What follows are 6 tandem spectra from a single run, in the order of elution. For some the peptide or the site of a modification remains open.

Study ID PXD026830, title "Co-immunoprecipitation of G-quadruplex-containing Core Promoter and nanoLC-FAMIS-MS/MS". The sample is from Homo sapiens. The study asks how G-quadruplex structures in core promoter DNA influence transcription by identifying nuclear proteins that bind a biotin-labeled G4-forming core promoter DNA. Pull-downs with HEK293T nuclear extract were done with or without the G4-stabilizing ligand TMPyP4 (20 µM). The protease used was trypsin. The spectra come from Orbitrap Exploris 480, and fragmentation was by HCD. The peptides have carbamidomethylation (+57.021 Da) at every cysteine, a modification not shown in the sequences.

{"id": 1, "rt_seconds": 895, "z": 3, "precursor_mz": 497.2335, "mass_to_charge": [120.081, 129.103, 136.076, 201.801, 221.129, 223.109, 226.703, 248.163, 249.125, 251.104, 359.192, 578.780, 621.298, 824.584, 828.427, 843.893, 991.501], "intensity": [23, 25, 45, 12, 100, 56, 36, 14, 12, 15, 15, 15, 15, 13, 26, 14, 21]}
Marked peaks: 248.16 -> y2, 828.43 -> y7, 991.50 -> y8, 621.30 -> y10++, 249.13 -> b2, 129.10 -> y1-H2O, 359.19 -> y3-H2O, 221.13 -> a2, 223.11 -> internal SY-CO, 251.10 -> internal SY, 120.08 -> imm. F, 136.08 -> imm. Y
Match: TFSYYADKHETK
Posterior probability: 90%
Alternative assignments: none in contention
Modified residues: none; Formula: C68H96N16O22; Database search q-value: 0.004; From protein: Pleckstrin homology-like domain family B member 2 (PHLDB2, Q86SQ0); Observed mass: 1488.679 Da; Residues the ladder does not order: T1-F2, S3-Y4, A6-E10, T11-K12

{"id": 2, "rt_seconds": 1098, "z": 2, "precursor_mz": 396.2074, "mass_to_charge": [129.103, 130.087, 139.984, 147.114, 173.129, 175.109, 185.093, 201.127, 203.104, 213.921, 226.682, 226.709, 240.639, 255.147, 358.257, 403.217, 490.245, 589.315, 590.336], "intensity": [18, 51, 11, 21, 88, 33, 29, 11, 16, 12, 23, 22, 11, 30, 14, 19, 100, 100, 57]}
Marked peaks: 403.22 -> y3, 490.25 -> y4, 589.32 -> y5, 203.10 -> b2, 255.15 -> y2-NH3, 185.09 -> b2-H2O, 175.11 -> a2
Match: TTVSMPR
Posterior probability: 95%
Alternative assignments: none in contention
Modified residues: none; Formula: C32H58N10O11S; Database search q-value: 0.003; From protein: Histone-lysine N-methyltransferase NSD2 (NSD2, O96028); Observed mass: 790.400 Da; Residues the ladder does not order: M5-R7

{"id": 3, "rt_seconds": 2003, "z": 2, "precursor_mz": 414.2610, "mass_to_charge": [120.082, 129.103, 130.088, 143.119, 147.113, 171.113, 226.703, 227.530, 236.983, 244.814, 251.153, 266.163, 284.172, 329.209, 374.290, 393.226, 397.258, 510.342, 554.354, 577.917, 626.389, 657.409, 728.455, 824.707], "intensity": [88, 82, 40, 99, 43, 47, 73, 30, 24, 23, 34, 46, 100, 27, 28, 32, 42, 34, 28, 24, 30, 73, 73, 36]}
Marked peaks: 147.11 -> y1, 284.17 -> y2, 397.26 -> y3, 510.34 -> y4, 657.41 -> y5, 329.21 -> y5++, 728.46 -> y6, 171.11 -> b2, 129.10 -> y1-H2O, 130.09 -> y1-NH3, 266.16 -> y2-H2O, 143.12 -> a2, 251.15 -> internal LH, 120.08 -> imm. F
Match: VAFLLHK
Posterior probability: 99%
Alternative assignments: none in contention
Modified residues: none; Formula: C41H66N10O8; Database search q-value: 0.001; From protein: Centromere protein L (CENPL, Q8N0S6); Observed mass: 826.507 Da; Residues the ladder does not order: none

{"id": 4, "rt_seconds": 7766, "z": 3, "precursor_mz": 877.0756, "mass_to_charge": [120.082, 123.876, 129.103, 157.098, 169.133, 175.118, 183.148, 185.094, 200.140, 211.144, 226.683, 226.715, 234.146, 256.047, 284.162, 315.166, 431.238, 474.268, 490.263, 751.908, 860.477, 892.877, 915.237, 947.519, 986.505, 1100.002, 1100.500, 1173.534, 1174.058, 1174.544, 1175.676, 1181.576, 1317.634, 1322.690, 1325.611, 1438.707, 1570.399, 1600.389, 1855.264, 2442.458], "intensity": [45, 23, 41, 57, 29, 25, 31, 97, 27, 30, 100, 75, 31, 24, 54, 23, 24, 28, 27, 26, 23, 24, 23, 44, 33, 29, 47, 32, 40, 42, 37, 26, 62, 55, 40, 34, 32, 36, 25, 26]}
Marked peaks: 234.15 -> y2, 490.26 -> y4, 860.48 -> y7, 947.52 -> y8, 474.27 -> y8++, 1322.69 -> y11, 1100.00 -> y19++, 1173.53 -> y20++, 185.09 -> b2, 284.16 -> b3, 129.10 -> y1-H2O, 157.10 -> a2, 120.08 -> imm. F, 1100.50 -> y19++ iso1
Match: SPVFSDEDSDLDFDISKLEQQSK
Posterior probability: 90%
Alternative assignments: none in contention
Modified residues: none; Formula: C113H173N27O45; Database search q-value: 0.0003; From protein: U3 small nucleolar ribonucleoprotein protein MPP10 (MPHOSPH10, O00566); Observed mass: 2628.205 Da; Residues the ladder does not order: S1-P2, S5-D12, F13-I15, K17-E19, S22-K23

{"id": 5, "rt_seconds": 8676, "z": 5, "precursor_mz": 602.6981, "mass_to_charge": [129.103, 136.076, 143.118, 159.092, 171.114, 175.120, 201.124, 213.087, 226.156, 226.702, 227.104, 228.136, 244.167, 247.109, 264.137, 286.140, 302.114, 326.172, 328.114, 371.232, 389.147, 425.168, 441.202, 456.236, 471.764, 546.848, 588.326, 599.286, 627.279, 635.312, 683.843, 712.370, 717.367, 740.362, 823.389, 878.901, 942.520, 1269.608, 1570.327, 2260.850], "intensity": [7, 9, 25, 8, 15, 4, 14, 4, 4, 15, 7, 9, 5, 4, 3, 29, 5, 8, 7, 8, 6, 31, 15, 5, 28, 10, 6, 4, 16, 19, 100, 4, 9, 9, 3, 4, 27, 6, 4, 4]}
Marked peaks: 175.12 -> y1, 588.33 -> y4, 717.37 -> y5, 942.52 -> y7, 471.76 -> y7++, 1269.61 -> y10, 635.31 -> y10++, 683.84 -> y11++, 456.24 -> y11+++, 171.11 -> b2, 286.14 -> b3, 143.12 -> a2, 599.29 -> precursor-NH3^5, 213.09 -> internal DP, 226.16 -> internal PK, 227.10 -> internal PE, 228.14 -> internal VQ, 302.11 -> internal DW, 326.17 -> internal DIP, 328.11 -> internal PDD, 425.17 -> internal DPPD, 441.20 -> internal PEVD, 627.28 -> internal PEVDW, 740.36 -> internal PEVDWI, 136.08 -> imm. Y, 159.09 -> imm. W
Match: GLDIPEVDWIVQYDPPDDPKEYIHR
Posterior probability: 90%
Alternative assignments: none in contention
Modified residues: none; Formula: C138H201N33O43; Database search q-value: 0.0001; From protein: ATP-dependent RNA helicase DDX18 (DDX18, Q9NVP1); Observed mass: 3008.454 Da; Residues the ladder does not order: G1-L2, I4-D14, P16-D18, P19-K20, Y22-H24

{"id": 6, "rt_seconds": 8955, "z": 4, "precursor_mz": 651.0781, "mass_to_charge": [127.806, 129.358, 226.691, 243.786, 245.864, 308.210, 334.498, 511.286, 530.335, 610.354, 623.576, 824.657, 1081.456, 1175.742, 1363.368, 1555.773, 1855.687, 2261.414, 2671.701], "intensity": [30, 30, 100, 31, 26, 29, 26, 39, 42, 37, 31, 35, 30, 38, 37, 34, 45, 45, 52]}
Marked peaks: 530.34 -> y4, 511.29 -> b5, 610.35 -> b6, 1081.46 -> b10-NH3
Match: VPQSVVDEEDSGLQSTLEASLELR
Posterior probability: 60%
Alternative assignments: none in contention
Observed mass: 2600.283 Da